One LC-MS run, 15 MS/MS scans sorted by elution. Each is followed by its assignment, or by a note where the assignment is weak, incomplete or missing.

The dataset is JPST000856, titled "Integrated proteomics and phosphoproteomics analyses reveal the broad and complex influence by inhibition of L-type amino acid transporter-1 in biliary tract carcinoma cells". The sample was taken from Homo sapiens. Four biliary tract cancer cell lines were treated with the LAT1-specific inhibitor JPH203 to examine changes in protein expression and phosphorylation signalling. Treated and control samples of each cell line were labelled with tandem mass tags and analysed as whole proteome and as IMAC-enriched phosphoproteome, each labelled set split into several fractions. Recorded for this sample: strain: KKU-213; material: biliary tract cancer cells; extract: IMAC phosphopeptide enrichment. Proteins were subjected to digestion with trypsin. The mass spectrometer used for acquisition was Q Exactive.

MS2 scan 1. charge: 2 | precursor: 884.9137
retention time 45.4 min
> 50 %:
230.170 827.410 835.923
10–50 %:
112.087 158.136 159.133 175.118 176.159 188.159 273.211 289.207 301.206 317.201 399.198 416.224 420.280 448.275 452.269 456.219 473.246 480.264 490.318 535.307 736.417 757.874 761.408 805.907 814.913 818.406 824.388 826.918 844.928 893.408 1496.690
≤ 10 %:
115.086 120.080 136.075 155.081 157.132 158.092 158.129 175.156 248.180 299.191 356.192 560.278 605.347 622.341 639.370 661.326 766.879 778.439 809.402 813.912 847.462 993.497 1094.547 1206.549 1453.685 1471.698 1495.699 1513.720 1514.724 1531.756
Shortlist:
* [+229.1629]-AFSSRS[+79.9663]YTSGPGSR, probability 99%
Error: -0.9 ppm | From protein: Keratin, type II cytoskeletal 8 (KRT8, P05787) | Residues: 19-32
Explained peaks: 230.170 = tag ion; 835.923 = precursor-H3PO4++; 301.206 = b(1); 893.408 = y(9)-H3PO4; 175.118 = y(1); 273.211 = a(1); 448.275 = b(2); 399.198 = y(4)-NH3; 824.388 = y(8); 535.307 = b(3); 473.246 = y(5); 112.087 = Imm-R-NH3; 456.219 = y(5)-NH3; 420.280 = a(2); 416.224 = y(4); 761.408 = b(5)-NH3; 560.278 = y(6); 778.439 = b(5); 158.092 = y(1)-NH3; 847.462 = b(6)-H3PO4; 661.326 = y(7); 622.341 = b(4); 136.075 = Imm-Y; 120.080 = Imm-F

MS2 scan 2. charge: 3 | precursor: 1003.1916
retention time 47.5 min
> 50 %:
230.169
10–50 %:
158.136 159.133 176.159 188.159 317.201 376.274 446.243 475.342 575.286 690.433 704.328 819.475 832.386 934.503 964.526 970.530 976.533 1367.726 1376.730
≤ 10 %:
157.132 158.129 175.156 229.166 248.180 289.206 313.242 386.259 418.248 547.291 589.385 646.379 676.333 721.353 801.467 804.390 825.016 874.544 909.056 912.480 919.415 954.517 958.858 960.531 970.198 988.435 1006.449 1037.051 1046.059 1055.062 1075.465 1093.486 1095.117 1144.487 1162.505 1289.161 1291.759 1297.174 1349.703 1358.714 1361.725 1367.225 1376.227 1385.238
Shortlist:
* [+229.1629]-SEEEQSSSS[+79.9663]VK[+229.1629]K[+229.1629]DETNVK[+229.1629], probability 95%
Error: -1.3 ppm | From protein: Heterogeneous nuclear ribonucleoproteins C1/C2 (HNRNPC, P07910) | Residues: 233-250
Explained peaks: 230.169 = tag ion; 970.530 = precursor-H3PO4+++; 376.274 = y(1); 819.475 = y(5); 446.243 = b(2); 704.328 = b(4); 575.286 = b(3); 832.386 = b(5); 317.201 = b(1); 934.503 = y(6); 690.433 = y(4); 475.342 = y(2); 919.415 = b(6); 589.385 = y(3); 547.291 = a(3); 676.333 = a(4); 1006.449 = b(7); 1046.059 = b(13)-H3PO4++; 418.248 = a(2); 801.467 = y(5)-H2O; 804.390 = a(5); 874.544 = y(9)++; 1162.505 = b(9)-H3PO4; 289.206 = a(1); 988.435 = b(7)-H2O; 1093.486 = b(8); 1291.759 = y(7); 909.056 = y(10)-H3PO4++; 825.016 = y(8)++; 646.379 = y(7)++; 1075.465 = b(8)-H2O

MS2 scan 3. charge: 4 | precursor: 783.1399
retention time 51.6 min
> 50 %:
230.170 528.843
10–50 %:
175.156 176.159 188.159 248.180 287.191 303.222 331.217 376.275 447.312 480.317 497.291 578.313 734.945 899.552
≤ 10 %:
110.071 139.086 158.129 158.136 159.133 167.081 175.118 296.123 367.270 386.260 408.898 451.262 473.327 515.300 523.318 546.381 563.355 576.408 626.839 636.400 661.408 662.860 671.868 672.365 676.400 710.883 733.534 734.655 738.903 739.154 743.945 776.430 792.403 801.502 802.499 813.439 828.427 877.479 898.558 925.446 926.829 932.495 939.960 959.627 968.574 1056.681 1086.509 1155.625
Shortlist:
* [+229.1629]-TPS[+79.9663]PK[+229.1629]EEDEEPES[+79.9663]PPEK[+229.1629]K[+229.1629], probability 95%
Error: -2.4 ppm | From protein: Nuclear ubiquitous casein and cyclin-dependent kinase substrate 1 (NUCKS1, Q9H1E3) | Residues: 202-219
Explained peaks: 230.170 = tag ion; 528.843 = y(5)++; 331.217 = b(1); 376.275 = y(1); 497.291 = b(3)-H3PO4; 480.317 = y(4)++; 303.222 = a(1); 563.355 = y(6)-H3PO4++; 959.627 = y(4); 676.400 = y(8)-H3PO4++; 662.860 = b(8)-H3PO4++; 1056.681 = y(5); 367.270 = y(2)++; 828.427 = PK[+229.1629]EED internal; 733.534 = y(2)

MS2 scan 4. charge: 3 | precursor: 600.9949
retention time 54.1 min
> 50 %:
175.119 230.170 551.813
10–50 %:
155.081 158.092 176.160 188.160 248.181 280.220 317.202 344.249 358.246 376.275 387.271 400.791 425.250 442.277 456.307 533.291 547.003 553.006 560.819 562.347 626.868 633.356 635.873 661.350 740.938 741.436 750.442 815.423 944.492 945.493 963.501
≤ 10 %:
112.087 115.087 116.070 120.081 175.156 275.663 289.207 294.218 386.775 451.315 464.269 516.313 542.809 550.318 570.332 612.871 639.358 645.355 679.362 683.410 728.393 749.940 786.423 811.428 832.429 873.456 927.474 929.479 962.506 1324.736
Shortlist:
* [+229.1629]-K[+229.1629]QIT[+79.9663]M[+15.9949]EELVR, probability 99%
Error: +0.4 ppm | From protein: Plectin (PLEC, Q15149) | Residues: 4027-4036
Explained peaks: 230.170 = tag ion; 175.119 = y(1); 158.092 = y(1)-NH3; 358.246 = b(2)++; 456.307 = b(4)-H3PO4++; 387.271 = y(3); 516.313 = y(4); 294.218 = b(1)++; 728.393 = y(6)-CH4SO; 645.355 = y(5); 112.087 = Imm-R-NH3

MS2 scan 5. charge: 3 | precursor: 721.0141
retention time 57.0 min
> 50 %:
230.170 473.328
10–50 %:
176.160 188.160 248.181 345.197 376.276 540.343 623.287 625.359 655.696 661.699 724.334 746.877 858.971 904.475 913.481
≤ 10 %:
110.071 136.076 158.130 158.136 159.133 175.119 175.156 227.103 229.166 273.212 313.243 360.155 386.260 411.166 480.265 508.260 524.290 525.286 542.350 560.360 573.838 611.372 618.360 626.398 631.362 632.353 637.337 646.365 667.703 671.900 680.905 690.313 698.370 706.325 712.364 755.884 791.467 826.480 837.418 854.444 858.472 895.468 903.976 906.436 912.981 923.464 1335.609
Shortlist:
* [+229.1629]-DYDTLS[+79.9663]K[+229.1629]C[+57.0215]S[+79.9663]PK[+229.1629], probability 95%
Error: +1.0 ppm | From protein: BAR/IMD domain-containing adapter protein 2-like 1 (BAIAP2L1, Q9UHR4) | Residues: 273-283
Explained peaks: 230.170 = tag ion; 473.328 = y(2); 623.287 = b(3); 345.197 = b(1); 376.276 = y(1); 724.334 = b(4); 632.353 = b(7)-H3PO4++; 480.265 = a(2); 542.350 = y(3)-H3PO4; 508.260 = b(2); 837.418 = b(5); 136.076 = Imm-Y; 906.436 = b(6)-H3PO4; 706.325 = b(4)-H2O; 712.364 = b(8)-H3PO4++

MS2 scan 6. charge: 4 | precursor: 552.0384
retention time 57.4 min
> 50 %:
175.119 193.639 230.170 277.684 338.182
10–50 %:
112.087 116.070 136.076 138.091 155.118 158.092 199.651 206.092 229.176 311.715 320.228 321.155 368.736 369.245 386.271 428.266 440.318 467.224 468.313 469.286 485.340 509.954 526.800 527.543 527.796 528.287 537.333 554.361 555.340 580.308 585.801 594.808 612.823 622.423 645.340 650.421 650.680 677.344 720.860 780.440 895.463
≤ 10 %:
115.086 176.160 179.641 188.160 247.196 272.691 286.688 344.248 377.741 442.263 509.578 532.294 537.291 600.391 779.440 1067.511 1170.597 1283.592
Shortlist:
* [+229.1629]-RVS[+79.9663]ISEGDDK[+229.1629]IEYR, probability 90%
* [+229.1629]-RVSIS[+79.9663]EGDDK[+229.1629]IEYR, probability 10%
The peaks do not settle the modification site.
Error: +0.0 ppm | From protein: rRNA 2'-O-methyltransferase fibrillarin (FBL, P22087) | Residues: 122-135
Explained peaks (top candidate): 338.182 = y(2); 277.684 = b(3)-H3PO4++; 230.170 = tag ion; 193.639 = b(1)++; 175.119 = y(1); 136.076 = Imm-Y; 469.286 = y(5)++; 585.801 = b(9)-H3PO4++; 612.823 = y(8)++; 158.092 = y(1)-NH3; 526.800 = y(6)++; 527.796 = precursor-H3PO4++++ 13C; 468.313 = b(2)-NH3; 720.860 = y(10)++; 467.224 = y(3); 112.087 = Imm-R-NH3; 528.287 = b(8)-H3PO4++; 321.155 = y(2)-NH3; 554.361 = b(3)-H3PO4; 580.308 = y(4); 527.543 = precursor-H3PO4++++; 677.344 = y(9)++; 386.271 = b(1); 485.340 = b(2); 645.340 = GDDK[+229.1629] internal; 377.741 = b(5)-H3PO4++; 1170.597 = b(9)-H3PO4; 442.263 = b(6)-H3PO4++; 600.391 = K[+229.1629]IE internal

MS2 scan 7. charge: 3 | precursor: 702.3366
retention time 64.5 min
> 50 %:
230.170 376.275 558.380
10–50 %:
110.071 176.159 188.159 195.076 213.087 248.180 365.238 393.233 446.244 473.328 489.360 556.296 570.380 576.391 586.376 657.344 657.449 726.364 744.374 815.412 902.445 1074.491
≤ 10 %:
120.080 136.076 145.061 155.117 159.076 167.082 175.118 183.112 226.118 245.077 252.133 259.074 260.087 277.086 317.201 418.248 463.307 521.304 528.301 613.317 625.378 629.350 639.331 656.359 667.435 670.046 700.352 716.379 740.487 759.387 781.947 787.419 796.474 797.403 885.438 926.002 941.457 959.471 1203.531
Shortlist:
* [+229.1629]-YYTSASGDEM[+15.9949]VS[+79.9663]LK[+229.1629], probability 99%
Error: +1.8 ppm | From protein: Heat shock protein HSP 90-alpha (HSP90AA1, P07900) | Residues: 465-478
Explained peaks: 230.170 = tag ion; 376.275 = y(1); 558.380 = y(3)-H3PO4; 657.449 = y(4)-H3PO4; 744.374 = b(4); 393.233 = b(1); 815.412 = b(5); 489.360 = y(2); 1074.491 = b(8); 657.344 = b(3); 556.296 = b(2); 726.364 = b(4)-H2O; 902.445 = b(6); 365.238 = a(1); 260.087 = SGD internal; 787.419 = a(5); 528.301 = a(2); 1203.531 = b(9); 259.074 = EM[+15.9949]-H2O internal; 797.403 = b(5)-H2O; 639.331 = b(3)-H2O; 245.077 = DE internal; 136.076 = Imm-Y; 277.086 = EM[+15.9949] internal; 716.379 = a(4); 145.061 = SG internal; 656.359 = y(3); 959.471 = b(7); 629.350 = a(3); 885.438 = y(5)-NH3; 941.457 = b(7)-H2O; 159.076 = SA internal

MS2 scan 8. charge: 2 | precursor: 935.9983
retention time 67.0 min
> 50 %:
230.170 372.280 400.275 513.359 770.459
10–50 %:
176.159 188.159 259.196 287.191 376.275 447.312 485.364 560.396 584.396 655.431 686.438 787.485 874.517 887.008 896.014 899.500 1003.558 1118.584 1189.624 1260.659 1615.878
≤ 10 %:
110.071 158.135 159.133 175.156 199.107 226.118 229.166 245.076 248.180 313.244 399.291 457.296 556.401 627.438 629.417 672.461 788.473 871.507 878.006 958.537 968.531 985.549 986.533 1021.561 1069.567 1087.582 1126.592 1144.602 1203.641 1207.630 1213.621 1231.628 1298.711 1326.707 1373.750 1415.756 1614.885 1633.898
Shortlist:
* [+229.1629]-GILAADESTGS[+79.9663]IAK[+229.1629], probability 99%
Error: -1.8 ppm | From protein: Fructose-bisphosphate aldolase A (ALDOA, P04075) | Residues: 29-42
Explained peaks: 230.170 = tag ion; 400.275 = b(2); 372.280 = a(2); 513.359 = b(3); 770.459 = b(6); 584.396 = b(4); 287.191 = b(1); 376.275 = y(1); 887.008 = precursor-H3PO4++; 447.312 = y(2); 655.431 = b(5); 899.500 = b(7); 1003.558 = y(8)-H3PO4; 874.517 = y(7)-H3PO4; 686.438 = y(5)-H3PO4; 485.364 = a(3); 560.396 = y(3); 1189.624 = y(10)-H3PO4; 787.485 = y(6)-H3PO4; 259.196 = a(1); 1118.584 = y(9)-H3PO4; 1260.659 = y(11)-H3PO4; 1213.621 = b(11)-H3PO4; 629.417 = y(4)-H3PO4; 986.533 = b(8); 556.401 = a(4); 1373.750 = y(12)-H3PO4; 1326.707 = b(12)-H3PO4; 1087.582 = b(9); 871.507 = a(7); 627.438 = a(5); 1144.602 = b(10); 958.537 = a(8); 968.531 = b(8)-H2O; 1126.592 = b(10)-H2O; 245.076 = DE internal; 1069.567 = b(9)-H2O

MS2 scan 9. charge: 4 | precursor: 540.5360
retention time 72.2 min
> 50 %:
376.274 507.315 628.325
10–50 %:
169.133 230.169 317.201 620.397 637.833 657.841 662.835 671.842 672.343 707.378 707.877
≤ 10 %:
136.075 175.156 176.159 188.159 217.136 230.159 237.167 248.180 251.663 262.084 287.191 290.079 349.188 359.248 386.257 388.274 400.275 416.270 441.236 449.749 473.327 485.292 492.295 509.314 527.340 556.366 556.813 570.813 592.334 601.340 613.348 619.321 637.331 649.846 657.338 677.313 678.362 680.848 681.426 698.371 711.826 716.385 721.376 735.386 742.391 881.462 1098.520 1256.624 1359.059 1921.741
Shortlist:
* [+229.1629]-SVS[+79.9663]QERLEDSVLMK[+229.1629], probability 99%
Error: +1.8 ppm | From protein: Rho GTPase-activating protein 21 (ARHGAP21, Q5T5U3) | Residues: 457-470
Explained peaks: 507.315 = y(2); 376.274 = y(1); 628.325 = b(9)-H3PO4++; 230.169 = tag ion; 620.397 = y(3); 672.343 = b(10)-H3PO4++ 13C; 671.842 = b(10)-H3PO4++; 317.201 = b(1); 449.749 = b(6)-H3PO4++; 570.813 = b(8)-H3PO4++; 416.270 = b(2); 485.292 = b(3)-H3PO4; 721.376 = b(11)-H3PO4++; 613.348 = b(4)-H3PO4; 677.313 = b(9)++; 742.391 = b(5)-H3PO4; 711.826 = b(10)-H2O++; 388.274 = a(2); 716.385 = y(10)-NH3++; 359.248 = y(1)-NH3

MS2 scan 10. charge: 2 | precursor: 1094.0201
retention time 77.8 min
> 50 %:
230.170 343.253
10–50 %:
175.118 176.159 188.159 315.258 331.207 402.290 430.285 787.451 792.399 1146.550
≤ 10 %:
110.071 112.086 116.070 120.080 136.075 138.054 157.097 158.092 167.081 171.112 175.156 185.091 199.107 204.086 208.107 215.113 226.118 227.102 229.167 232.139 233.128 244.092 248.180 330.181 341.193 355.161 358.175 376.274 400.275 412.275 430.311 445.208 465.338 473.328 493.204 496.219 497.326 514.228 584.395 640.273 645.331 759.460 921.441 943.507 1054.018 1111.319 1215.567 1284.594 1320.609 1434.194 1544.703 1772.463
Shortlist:
* [+229.1629]-LSPPYSS[+79.9663]PQEFAQDVGR, probability 95%
* [+229.1629]-LSPPYS[+79.9663]SPQEFAQDVGR, probability 5%
The peaks do not settle the modification site.
Error: +0.4 ppm | From protein: Transcription intermediary factor 1-beta (TRIM28, Q13263) | Residues: 751-767
Explained peaks (top candidate): 230.170 = tag ion; 343.253 = b(1); 430.285 = b(2); 331.207 = y(3); 315.258 = a(1); 1146.550 = y(10); 175.118 = y(1); 402.290 = a(2); 787.451 = b(5); 792.399 = y(7); 943.507 = b(7)-H3PO4; 412.275 = b(2)-H2O; 136.075 = Imm-Y; 445.208 = SPPY internal; 759.460 = a(5); 921.441 = y(8); 232.139 = y(2); 215.113 = y(2)-NH3; 185.091 = SP internal; 358.175 = PPY internal; 226.118 = PQ internal; 120.080 = Imm-F; 157.097 = VG internal; 645.331 = y(6); 167.081 = SP-H2O internal; 355.161 = PQE internal; 1215.567 = y(11)-H3PO4; 158.092 = y(1)-NH3; 244.092 = QD internal; 112.086 = Imm-R-NH3

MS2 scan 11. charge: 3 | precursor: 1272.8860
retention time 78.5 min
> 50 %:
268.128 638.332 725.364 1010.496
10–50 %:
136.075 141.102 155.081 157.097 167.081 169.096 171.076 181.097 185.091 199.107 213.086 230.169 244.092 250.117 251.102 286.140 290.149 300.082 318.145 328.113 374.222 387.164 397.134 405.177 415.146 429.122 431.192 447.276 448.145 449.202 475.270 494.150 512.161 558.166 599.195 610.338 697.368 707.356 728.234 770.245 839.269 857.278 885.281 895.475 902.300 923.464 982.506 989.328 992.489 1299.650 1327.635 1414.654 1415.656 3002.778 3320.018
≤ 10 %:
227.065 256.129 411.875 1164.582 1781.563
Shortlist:
* [+229.1629]-GSTYSPTSPGYSPTSPTYSLTSPAIS[+79.9663]PDDSDEEN, probability 35%
* [+229.1629]-GSTYSPTSPGYSPTSPTYSLTSPAISPDDS[+79.9663]DEEN, probability 35%
* [+229.1629]-GSTYSPTSPGYSPTSPTYSLTS[+79.9663]PAISPDDSDEEN, probability 5%
* [+229.1629]-GSTYSPTSPGYSPTS[+79.9663]PTYSLTSPAISPDDSDEEN, probability 5%
The peaks do not settle the modification site.
From protein: DNA-directed RNA polymerase II subunit RPB1 (POLR2A, P24928) | Residues: 1937-1970
Explained peaks (top candidate): 725.364 = b(5); 1010.496 = b(8); 638.332 = b(4); 268.128 = SPT-H2O internal; 136.075 = Imm-Y; 697.368 = a(5); 230.169 = tag ion; 923.464 = b(7); 475.270 = b(3); 610.338 = a(4); 902.300 = y(8)-H2O; 415.146 = PDDS internal; 992.489 = b(8)-H2O; 982.506 = a(8); 449.202 = TYSP internal; 1327.635 = b(11); 328.113 = PDD internal; 405.177 = SPGY internal; 707.356 = b(5)-H2O; 447.276 = a(3); 989.328 = y(9)-H3PO4; 1415.656 = b(12) 13C; 374.222 = b(2); 1414.654 = b(12); 286.140 = SPT internal; 318.145 = PGY internal; 244.092 = y(2)-H2O; 256.129 = SPA internal

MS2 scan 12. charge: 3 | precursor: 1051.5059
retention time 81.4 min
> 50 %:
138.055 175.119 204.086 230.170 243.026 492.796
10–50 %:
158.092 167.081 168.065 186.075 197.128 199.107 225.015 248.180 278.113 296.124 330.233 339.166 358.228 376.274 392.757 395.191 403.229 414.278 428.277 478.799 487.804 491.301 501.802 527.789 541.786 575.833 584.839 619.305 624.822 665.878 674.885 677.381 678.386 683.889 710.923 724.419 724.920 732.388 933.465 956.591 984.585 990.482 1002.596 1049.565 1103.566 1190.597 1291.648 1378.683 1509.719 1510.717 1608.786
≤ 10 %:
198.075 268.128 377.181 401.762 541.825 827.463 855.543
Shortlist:
* [+229.1629]-QK[+229.1629]S[+79.9663]AEPS[+79.9663]PTVMSTSLGSNLSELDR, probability 75%
* [+229.1629]-QK[+229.1629]S[+79.9663]AEPSPT[+79.9663]VMSTSLGSNLSELDR, probability 20%
The peaks do not settle the modification site.
From protein: Paxillin (PXN, P49023) | Residues: 124-147
Explained peaks (top candidate): 230.170 = tag ion; 175.119 = y(1); 492.796 = b(5)-H3PO4++; 984.585 = b(5)-H3PO4; 990.482 = y(9); 392.757 = b(3)-H3PO4++; 1378.683 = y(13); 541.786 = b(5)++; 358.228 = b(1); 1510.717 = y(14) 13C; 1190.597 = y(11); 1509.719 = y(14); 428.277 = b(4)-H3PO4++; 1103.566 = y(10); 624.822 = b(7)-H3PO4++; 1291.648 = y(12); 330.233 = a(1); 1608.786 = y(15); 158.092 = y(1)-NH3; 619.305 = y(5); 732.388 = y(6); 933.465 = y(8); 403.229 = y(3); 855.543 = b(4)-H3PO4

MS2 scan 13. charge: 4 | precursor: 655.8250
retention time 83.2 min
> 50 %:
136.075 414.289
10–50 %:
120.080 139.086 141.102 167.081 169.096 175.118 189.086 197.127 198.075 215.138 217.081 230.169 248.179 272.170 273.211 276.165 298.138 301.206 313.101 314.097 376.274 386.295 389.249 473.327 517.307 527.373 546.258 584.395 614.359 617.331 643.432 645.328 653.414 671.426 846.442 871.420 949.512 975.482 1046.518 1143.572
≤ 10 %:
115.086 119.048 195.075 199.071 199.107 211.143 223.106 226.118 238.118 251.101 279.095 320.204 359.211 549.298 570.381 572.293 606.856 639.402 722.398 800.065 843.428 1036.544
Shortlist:
* [+229.1629]-AILGSYDSELTPAEYS[+79.9663]PQLTR, probability 99%
Error: +1.4 ppm | From protein: Mitotic spindle assembly checkpoint protein MAD1 (MAD1L1, Q9Y6D9) | Residues: 413-433
Explained peaks: 136.075 = Imm-Y; 414.289 = b(2); 671.426 = b(5); 584.395 = b(4); 846.442 = y(7)-H3PO4; 527.373 = b(3); 301.206 = b(1); 230.169 = tag ion; 614.359 = y(5); 169.096 = PA internal; 141.102 = PA-CO internal; 1046.518 = y(9)-H3PO4; 975.482 = y(8)-H3PO4; 653.414 = b(5)-H2O; 1143.572 = y(10)-H3PO4; 175.118 = y(1); 298.138 = PAE internal; 389.249 = y(3); 215.138 = LT internal; 217.081 = SE internal; 273.211 = a(1); 643.432 = a(5); 189.086 = SE-CO internal; 949.512 = b(7); 517.307 = y(4); 386.295 = a(2); 197.127 = LT-H2O internal; 276.165 = y(2); 226.118 = PQ internal; 223.106 = SY-CO internal; 279.095 = YD internal; 199.071 = SE-H2O internal; 251.101 = SY internal; 572.293 = y(10)-H3PO4++; 1036.544 = b(8); 199.107 = TP internal

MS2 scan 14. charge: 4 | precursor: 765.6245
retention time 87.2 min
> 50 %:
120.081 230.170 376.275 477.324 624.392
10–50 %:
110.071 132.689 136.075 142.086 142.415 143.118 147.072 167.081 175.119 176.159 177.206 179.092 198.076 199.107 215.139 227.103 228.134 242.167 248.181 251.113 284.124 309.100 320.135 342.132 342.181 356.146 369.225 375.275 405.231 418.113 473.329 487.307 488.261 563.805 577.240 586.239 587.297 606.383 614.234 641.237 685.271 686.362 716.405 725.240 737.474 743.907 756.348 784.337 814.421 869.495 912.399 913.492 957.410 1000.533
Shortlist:
* [+42.0106]-AHS[+79.9663]PVAVQVPGM[+15.9949]QNNIADPEELFTK[+229.1629], probability 90%
Error: +0.5 ppm | From protein: Serine/threonine-protein kinase 26 (STK26, Q9P289) | Residues: 2-26
Explained peaks: 477.324 = y(2); 376.275 = y(1); 230.170 = tag ion; 624.392 = y(3); 120.081 = Imm-F; 227.103 = PE internal; 685.271 = b(6); 614.234 = b(5); 418.113 = b(3); 356.146 = PEE internal; 587.297 = b(6)-H3PO4; 320.135 = b(3)-H3PO4; 199.107 = PE-CO internal; 737.474 = y(4); 814.421 = b(8)-H3PO4; 110.071 = Imm-H; 586.239 = a(5); 784.337 = b(7); 912.399 = b(8); 284.124 = ADP internal; 606.383 = y(3)-H2O; 756.348 = a(7); 913.492 = b(9)-H3PO4; 342.132 = DPE internal; 686.362 = b(7)-H3PO4; 228.134 = VQ internal; 251.113 = b(2)

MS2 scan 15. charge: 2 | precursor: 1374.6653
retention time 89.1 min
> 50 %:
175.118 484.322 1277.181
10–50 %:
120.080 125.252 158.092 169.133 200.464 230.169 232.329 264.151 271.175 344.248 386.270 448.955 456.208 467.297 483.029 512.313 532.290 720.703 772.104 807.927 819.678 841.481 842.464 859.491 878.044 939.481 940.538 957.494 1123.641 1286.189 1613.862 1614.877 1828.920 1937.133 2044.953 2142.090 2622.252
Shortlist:
* [+229.1629]-RGS[+79.9663]SGSVDET[+79.9663]LFALPAASEPVIR, probability 30%
* [+229.1629]-RGS[+79.9663]SGSVDETLFALPAAS[+79.9663]EPVIR, probability 15%
* [+229.1629]-RGSSGS[+79.9663]VDET[+79.9663]LFALPAASEPVIR, probability 10%
* [+229.1629]-RGSS[+79.9663]GSVDET[+79.9663]LFALPAASEPVIR, probability 10%
The peaks do not settle the modification site.
Explained peaks (top candidate): 484.322 = y(4); 175.118 = y(1); 957.494 = b(8)-H3PO4; 467.297 = y(4)-NH3; 271.175 = y(2)-NH3; 158.092 = y(1)-NH3; 120.080 = Imm-F; 512.313 = b(3)-H3PO4; 230.169 = tag ion; 386.270 = b(1); 842.464 = y(8); 1123.641 = y(11); 456.208 = PAASE internal